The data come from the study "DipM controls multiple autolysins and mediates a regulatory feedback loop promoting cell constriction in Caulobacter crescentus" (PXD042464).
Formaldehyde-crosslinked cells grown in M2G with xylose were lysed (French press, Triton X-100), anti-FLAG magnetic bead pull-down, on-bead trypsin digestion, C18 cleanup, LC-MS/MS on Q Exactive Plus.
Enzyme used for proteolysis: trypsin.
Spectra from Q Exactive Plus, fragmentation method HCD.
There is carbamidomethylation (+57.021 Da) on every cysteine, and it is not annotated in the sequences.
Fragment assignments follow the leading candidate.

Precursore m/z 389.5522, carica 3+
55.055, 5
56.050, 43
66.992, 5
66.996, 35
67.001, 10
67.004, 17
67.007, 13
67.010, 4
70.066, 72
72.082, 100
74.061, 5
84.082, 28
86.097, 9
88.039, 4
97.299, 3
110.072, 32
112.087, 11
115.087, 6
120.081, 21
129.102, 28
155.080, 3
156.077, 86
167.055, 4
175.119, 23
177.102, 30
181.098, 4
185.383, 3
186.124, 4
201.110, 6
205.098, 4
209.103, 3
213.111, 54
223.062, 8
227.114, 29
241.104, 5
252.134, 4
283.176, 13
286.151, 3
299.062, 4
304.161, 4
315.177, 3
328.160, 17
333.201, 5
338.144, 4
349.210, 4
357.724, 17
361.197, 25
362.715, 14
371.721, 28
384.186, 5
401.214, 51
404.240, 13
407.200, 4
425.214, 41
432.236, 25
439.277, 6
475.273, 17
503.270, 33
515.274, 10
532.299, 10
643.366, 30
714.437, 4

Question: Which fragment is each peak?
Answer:
ion	m/z
immonium P	70.066
immonium V	72.082
immonium T	74.061
immonium K-NH3	84.082
immonium H	110.072
immonium R-NH3	112.087
immonium F	120.081
internal PG	155.080
y1	156.077
a2	177.102
internal GK	186.124
b2	205.098
y2-H2O	209.103
y4++	213.111
y2	227.114
internal PGK	283.176
y3	328.160
a3	333.201
b3	361.197
b7-H2O++	362.715
b7++	371.721
y4-H2O	407.200
y4	425.214
internal RPGK	439.277
b5	515.274
b6	643.366

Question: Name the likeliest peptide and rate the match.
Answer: GFRPGKVPTAH (almost certain)

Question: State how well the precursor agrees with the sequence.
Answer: Calculated m/z: 389.5525; error: -0.7 ppm.

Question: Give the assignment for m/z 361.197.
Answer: The signal at m/z 361.197 corresponds to b3, namely the first 3 residues (GFR), charge 1+.

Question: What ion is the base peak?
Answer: m/z: 72.082 | Ion: immonium V | Description: the immonium ion of valine